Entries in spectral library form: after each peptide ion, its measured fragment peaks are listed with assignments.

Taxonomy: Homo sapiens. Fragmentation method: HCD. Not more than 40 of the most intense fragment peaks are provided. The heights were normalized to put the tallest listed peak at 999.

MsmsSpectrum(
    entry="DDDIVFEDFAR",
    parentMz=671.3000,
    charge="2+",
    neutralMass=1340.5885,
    ms2={
    1111.543: (49, "y9"),
    996.518: (84, "y8"),
    941.585: 120,
    883.433: (878, "y7"),
    794.514: 89,
    784.364: (850, "y6"),
    681.432: 128,
    662.407: 35,
    661.897: 43,
    637.296: (184, "y5"),
    610.394: 119,
    553.372: 80,
    530.258: 45,
    508.253: (143, "y4"),
    459.173: (157, "b4"),
    431.178: (168, "a4"),
    413.168: 69,
    393.226: (236, "y3"),
    392.188: 43,
    383.193: 62,
    355.198: 52,
    346.089: (999, "b3"),
    337.188: 41,
    328.078: (71, "b3-H2O"),
    287.135: 39,
    274.104: 66,
    269.125: 53,
    263.140: 68,
    235.145: 79,
    231.062: (299, "b2"),
    229.117: (45, "int DI"),
    203.067: (91, "a2"),
    201.124: (103, "int DI-CO"),
    185.056: 83,
    175.119: (95, "y1"),
    147.113: 36,
    136.076: 47,
    129.103: 55,
    120.081: (76, "F immonium"),
    110.072: 50
}
)
P(correct): 90%

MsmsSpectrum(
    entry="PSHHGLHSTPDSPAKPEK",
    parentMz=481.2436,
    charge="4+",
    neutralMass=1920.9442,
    ms2={
    969.498: 151,
    968.512: (253, "y9"),
    766.376: (123, "b7"),
    756.429: (282, "y7"),
    669.400: (464, "y6"),
    629.322: (152, "b6"),
    627.288: (233, "b12^2"),
    618.281: (230, "b12-H2O^2"),
    609.296: 168,
    583.772: (501, "b11^2"),
    574.767: (161, "b11-H2O^2"),
    572.341: (343, "y5"),
    501.305: (211, "y4"),
    484.757: (470, "y9^2"),
    477.732: (285, "b9^2"),
    476.992: (161, "precursor-NH3^4"),
    476.742: (302, "precursor-H2O^4"),
    468.727: (310, "b9-H2O^2"),
    459.724: 158,
    427.209: (136, "b8^2"),
    418.200: (155, "b8-H2O^2"),
    383.691: (256, "b7^2"),
    378.717: (545, "y7^2"),
    376.684: 131,
    373.209: (999, "y3"),
    369.693: 280,
    355.200: (180, "y3-H2O"),
    335.201: (410, "y6^2"),
    326.196: (183, "y6-H2O^2"),
    300.120: (220, "int PDS"),
    297.192: (186, "int PAK"),
    227.103: (218, "int PE"),
    225.099: (267, "int SH"),
    213.088: (283, "int PD"),
    185.092: (208, "b2"),
    157.098: (230, "a2"),
    147.113: (261, "y1"),
    130.087: (199, "y1-NH3"),
    129.103: (622, "y1-H2O"),
    110.072: (497, "H immonium")
}
)
P(correct): 99%

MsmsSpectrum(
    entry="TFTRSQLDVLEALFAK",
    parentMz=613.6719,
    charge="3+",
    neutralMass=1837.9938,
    ms2={
    1048.542: (206, "b9"),
    1005.561: (103, "y9"),
    955.616: 49,
    949.474: (530, "b8"),
    890.535: (104, "y8"),
    834.448: (55, "b7"),
    796.445: 65,
    791.465: (381, "y7"),
    721.363: (194, "b6"),
    701.358: 248,
    678.382: (470, "y6"),
    549.339: (286, "y5"),
    478.303: (110, "y4"),
    365.218: (265, "y3"),
    357.067: 185,
    356.070: 114,
    355.069: 95,
    332.197: (59, "int ALF"),
    314.171: (139, "int LEA"),
    301.058: 48,
    249.123: (238, "b2"),
    243.134: (121, "int LE"),
    229.118: (54, "int LD"),
    221.128: (999, "a2"),
    218.150: (230, "y2"),
    215.139: (108, "int LE-CO"),
    215.103: (56, "int DV"),
    213.160: (59, "int VL"),
    201.123: (59, "y2-NH3"),
    200.139: (60, "y2-H2O"),
    187.108: (115, "int DV-CO"),
    185.165: (77, "int VL-CO"),
    177.102: 48,
    147.113: (212, "y1"),
    136.076: 60,
    130.086: (112, "y1-NH3"),
    129.102: (165, "y1-H2O"),
    120.081: (533, "F immonium"),
    102.055: (60, "E immonium"),
    101.071: (87, "Q immonium")
}
)
P(correct): 99%

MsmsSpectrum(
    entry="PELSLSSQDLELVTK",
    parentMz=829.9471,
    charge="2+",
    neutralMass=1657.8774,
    ms2={
    1433.803: (216, "y13+i"),
    1432.795: (205, "y13"),
    1319.714: (385, "y12"),
    1232.678: (231, "y11"),
    1199.581: (118, "b11"),
    1126.470: 324,
    1119.595: (683, "y10"),
    1101.551: 164,
    1100.532: 189,
    1046.535: 122,
    1032.559: (322, "y9"),
    841.338: 159,
    824.073: 156,
    823.738: 155,
    823.422: 265,
    821.389: 118,
    818.444: 182,
    744.378: 147,
    744.042: 148,
    743.708: 163,
    660.380: 123,
    533.310: 390,
    512.313: 116,
    460.315: (139, "y4"),
    446.270: 221,
    427.221: (245, "b4"),
    409.211: (276, "b4-H2O"),
    347.230: (139, "y3"),
    340.188: (404, "b3"),
    288.204: 567,
    262.140: 161,
    248.162: (295, "y2"),
    227.104: (999, "b2"),
    219.150: 246,
    199.109: (346, "a2"),
    175.120: 239,
    147.114: (146, "y1"),
    129.103: (131, "y1-H2O"),
    120.082: 342,
    110.072: 166
}
)
P(correct): 99%

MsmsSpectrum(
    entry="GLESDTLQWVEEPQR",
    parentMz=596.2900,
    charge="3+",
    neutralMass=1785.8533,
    ms2={
    1071.524: (134, "y8"),
    1054.494: (50, "y8-NH3"),
    945.477: 57,
    943.460: (517, "y7"),
    844.427: 50,
    843.440: 50,
    826.389: (57, "b8-H2O"),
    757.381: (520, "y6"),
    735.901: 62,
    715.407: 141,
    714.408: 62,
    698.335: (111, "b7-H2O"),
    670.843: 157,
    670.348: 135,
    658.313: (999, "y5"),
    640.305: (49, "y5-H2O"),
    615.323: 60,
    603.262: (106, "b6"),
    579.306: 56,
    529.273: (432, "y4"),
    527.258: (62, "y8-H2O^2"),
    415.144: 115,
    400.229: (574, "y3"),
    383.204: (132, "y3-NH3"),
    371.190: 53,
    357.066: 321,
    356.070: 158,
    355.070: 52,
    314.116: 186,
    272.969: 104,
    242.149: (153, "int LQ"),
    201.122: 55,
    185.165: 62,
    175.119: (174, "y1"),
    171.112: (267, "b2"),
    159.091: (479, "W immonium"),
    143.118: (610, "a2"),
    136.075: 177,
    130.065: 104,
    120.081: 57
}
)
P(correct): 99%